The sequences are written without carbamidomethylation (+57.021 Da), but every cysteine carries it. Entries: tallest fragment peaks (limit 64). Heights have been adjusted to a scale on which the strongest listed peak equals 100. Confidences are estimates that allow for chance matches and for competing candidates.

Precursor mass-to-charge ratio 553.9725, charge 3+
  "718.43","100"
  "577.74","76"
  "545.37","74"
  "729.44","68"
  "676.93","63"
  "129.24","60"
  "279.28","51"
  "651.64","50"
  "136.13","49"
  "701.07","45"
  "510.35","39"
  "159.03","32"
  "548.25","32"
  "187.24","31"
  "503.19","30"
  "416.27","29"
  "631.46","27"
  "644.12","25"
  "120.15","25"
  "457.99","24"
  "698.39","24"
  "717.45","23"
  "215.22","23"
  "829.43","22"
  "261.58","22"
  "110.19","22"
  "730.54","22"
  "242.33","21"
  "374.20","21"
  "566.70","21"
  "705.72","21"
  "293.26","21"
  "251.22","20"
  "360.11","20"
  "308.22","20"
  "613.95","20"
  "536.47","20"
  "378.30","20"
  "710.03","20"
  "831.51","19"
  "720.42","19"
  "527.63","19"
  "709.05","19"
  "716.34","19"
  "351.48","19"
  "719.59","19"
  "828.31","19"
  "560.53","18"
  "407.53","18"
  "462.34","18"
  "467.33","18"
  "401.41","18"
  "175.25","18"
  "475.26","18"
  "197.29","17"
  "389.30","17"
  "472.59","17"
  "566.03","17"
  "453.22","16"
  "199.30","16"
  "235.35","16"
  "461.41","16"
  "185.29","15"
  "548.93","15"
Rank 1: QLFRK(+43.01)LNEQSPTR
Assignment confidence: 65%
Lower-ranked matches: other (confidence 35%)
Interpreted peaks: 175.25 (y1); 187.24 (y3++); 717.45 (y6); 831.51 (y7); 416.27 (y7++); 710.03 (y11++); 242.33 (b2); 389.30 (b3); 545.37 (b4); 716.34 (b5); 829.43 (b6); 698.39 (b5-H2O); 472.59 (b7++ or y8++); 548.25 (precursor-H2O+++); 120.15 (Imm-F)

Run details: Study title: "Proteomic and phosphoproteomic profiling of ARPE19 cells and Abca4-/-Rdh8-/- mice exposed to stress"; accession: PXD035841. Species listed for the study: Homo sapiens and Mus musculus. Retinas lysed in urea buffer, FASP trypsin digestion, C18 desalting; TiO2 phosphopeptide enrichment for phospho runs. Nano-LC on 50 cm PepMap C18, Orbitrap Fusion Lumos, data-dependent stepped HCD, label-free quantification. Sample details: genotype: Abca4-/-Rdh8-/- double knockout; material: retina. Digestion enzyme: trypsin. Tandem mass spectra were obtained on Orbitrap Fusion Lumos by means of HCD fragmentation. MS2 resolution: low (0.5 m/z tolerance).